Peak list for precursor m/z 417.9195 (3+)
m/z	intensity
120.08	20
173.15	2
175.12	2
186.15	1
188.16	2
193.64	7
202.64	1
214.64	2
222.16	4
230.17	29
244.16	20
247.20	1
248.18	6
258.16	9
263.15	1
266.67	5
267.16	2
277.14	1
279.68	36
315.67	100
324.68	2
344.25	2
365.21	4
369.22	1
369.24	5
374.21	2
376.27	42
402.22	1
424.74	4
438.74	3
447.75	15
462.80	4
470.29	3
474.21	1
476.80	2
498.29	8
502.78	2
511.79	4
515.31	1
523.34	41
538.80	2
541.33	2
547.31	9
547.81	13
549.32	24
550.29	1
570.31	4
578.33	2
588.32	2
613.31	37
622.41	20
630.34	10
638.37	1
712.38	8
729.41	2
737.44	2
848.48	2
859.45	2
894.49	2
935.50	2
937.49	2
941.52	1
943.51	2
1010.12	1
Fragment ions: {"y(1)": 376.27, "y(2)": 523.34, "y(3)": 622.41, "y(4)": 737.44, "y(4)^2": 369.22, "imm F": 120.08, "whole tag": 230.17}
First choice: [TMT6plex]-TPSDVFK[TMT6plex] (70%) / something unlisted (30%)
Measured neutral mass: 1250.737 Da

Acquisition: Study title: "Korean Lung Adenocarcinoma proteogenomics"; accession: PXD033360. Source organism: Homo sapiens. The sample: material: lung tissue; clinical group: never-smoker lung adenocarcinoma without EGFR or ALK alteration; extract: tryptic peptides, high-pH reversed-phase fraction, global proteome; fraction: 10. The proteins had been digested by trypsin. Spectra from Q Exactive, fragmentation method HCD.